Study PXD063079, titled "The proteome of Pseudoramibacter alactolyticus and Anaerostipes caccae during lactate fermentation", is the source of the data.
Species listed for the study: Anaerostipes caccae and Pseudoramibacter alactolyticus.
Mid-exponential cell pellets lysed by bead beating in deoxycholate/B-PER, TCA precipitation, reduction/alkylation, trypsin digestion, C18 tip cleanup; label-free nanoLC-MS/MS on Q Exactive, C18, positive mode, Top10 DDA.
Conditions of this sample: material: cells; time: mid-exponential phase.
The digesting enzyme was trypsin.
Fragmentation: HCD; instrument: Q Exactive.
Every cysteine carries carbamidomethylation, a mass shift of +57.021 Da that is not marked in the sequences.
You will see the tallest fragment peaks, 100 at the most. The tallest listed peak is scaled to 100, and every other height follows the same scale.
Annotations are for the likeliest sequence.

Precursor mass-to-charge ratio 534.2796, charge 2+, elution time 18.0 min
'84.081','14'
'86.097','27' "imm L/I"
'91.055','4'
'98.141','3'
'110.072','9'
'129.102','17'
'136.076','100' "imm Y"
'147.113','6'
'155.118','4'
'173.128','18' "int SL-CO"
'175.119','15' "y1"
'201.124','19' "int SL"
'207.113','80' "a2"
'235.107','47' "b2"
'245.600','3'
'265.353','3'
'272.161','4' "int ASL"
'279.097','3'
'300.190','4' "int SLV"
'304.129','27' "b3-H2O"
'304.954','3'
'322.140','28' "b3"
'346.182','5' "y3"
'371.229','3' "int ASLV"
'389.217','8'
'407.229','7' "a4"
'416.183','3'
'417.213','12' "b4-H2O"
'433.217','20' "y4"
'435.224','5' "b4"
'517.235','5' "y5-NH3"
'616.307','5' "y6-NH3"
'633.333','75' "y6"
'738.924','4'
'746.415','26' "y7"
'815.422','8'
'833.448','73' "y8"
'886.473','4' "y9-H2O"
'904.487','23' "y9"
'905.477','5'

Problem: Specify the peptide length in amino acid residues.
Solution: Number of residues: 10.

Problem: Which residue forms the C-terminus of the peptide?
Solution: R, arginine.

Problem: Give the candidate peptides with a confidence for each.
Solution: YASLVTSGNR (confident)